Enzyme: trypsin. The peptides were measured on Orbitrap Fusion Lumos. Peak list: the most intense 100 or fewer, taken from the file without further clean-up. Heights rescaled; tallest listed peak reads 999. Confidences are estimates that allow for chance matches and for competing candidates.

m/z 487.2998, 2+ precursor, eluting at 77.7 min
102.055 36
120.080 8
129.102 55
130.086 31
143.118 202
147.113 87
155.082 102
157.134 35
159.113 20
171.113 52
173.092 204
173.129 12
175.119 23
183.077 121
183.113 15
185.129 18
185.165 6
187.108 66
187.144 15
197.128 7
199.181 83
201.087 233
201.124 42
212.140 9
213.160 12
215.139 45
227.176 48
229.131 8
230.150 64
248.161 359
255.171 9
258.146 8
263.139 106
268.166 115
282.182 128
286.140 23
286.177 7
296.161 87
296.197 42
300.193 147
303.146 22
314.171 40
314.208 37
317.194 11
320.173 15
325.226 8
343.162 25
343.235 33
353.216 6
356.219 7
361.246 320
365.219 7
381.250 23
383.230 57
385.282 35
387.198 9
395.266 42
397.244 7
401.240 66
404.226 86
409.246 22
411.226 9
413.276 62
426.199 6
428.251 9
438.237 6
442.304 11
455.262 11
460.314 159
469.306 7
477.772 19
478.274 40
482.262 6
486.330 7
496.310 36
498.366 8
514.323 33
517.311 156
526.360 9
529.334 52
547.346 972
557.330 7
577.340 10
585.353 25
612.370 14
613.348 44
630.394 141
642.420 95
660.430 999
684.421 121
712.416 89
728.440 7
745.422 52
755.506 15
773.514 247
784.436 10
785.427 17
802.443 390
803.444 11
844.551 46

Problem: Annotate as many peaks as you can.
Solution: a1 at 102.055, y1-H2O at 129.102, y1-NH3 at 130.086, y1 at 147.113, internal AI-CO at 157.134, internal SV-CO at 159.113, a2 at 173.092, internal LS-CO at 173.129, b2-H2O at 183.077, internal LS-H2O at 183.113, internal AI at 185.129, internal VL-CO at 185.165, internal SV at 187.108, internal LT-CO at 187.144, internal LT-H2O at 197.128, internal IL-CO at 199.181, b2 at 201.087, internal LS at 201.124, internal VL at 213.160, internal LT at 215.139, internal IL at 227.176, y2-H2O at 230.150, y2 at 248.161, internal LSV-H2O at 282.182, a3 at 286.177, b3-H2O at 296.161, internal ILS-H2O at 296.197, internal LSV at 300.193, b3 at 314.171, internal ILS at 314.208, y3-H2O at 343.235, y3 at 361.246, internal SVLT at 401.240, b4-H2O at 409.246, internal ILSV at 413.276, y4-H2O at 442.304, y4 at 460.314, y5-H2O at 529.334, y5 at 547.346, y6-H2O at 642.420, y6 at 660.430, y7-H2O at 755.506, y7 at 773.514, y8 at 844.551

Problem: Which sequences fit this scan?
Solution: EAILSVLTK, very high

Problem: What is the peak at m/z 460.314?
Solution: Peak at m/z 460.314, assigned y4: the last 4 residues (VLTK), charge 1+.